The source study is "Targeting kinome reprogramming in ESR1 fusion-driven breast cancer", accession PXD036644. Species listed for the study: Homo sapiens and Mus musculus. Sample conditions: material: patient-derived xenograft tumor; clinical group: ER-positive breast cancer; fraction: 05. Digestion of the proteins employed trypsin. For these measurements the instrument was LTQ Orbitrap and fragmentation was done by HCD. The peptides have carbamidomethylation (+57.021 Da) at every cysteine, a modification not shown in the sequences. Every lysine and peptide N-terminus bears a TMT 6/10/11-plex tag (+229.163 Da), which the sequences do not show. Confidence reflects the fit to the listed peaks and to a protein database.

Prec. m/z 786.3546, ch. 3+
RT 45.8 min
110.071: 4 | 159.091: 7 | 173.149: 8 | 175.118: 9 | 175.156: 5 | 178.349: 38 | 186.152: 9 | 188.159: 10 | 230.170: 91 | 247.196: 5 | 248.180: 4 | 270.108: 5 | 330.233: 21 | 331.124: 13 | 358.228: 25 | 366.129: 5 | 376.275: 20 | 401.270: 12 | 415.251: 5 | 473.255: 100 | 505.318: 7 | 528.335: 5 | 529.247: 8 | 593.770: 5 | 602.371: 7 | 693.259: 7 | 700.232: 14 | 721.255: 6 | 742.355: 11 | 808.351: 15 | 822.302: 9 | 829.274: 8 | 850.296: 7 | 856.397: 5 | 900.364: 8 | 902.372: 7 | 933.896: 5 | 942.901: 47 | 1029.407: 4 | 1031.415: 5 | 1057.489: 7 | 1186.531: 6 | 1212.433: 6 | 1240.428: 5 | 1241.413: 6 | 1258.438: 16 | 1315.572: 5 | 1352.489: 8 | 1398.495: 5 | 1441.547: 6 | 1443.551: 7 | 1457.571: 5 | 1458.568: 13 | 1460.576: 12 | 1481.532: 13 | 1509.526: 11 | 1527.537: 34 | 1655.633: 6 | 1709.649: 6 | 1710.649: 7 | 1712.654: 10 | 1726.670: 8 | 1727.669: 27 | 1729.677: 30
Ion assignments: no assignments
Sequence: no reliable match
Neutral mass: 2356.042 Da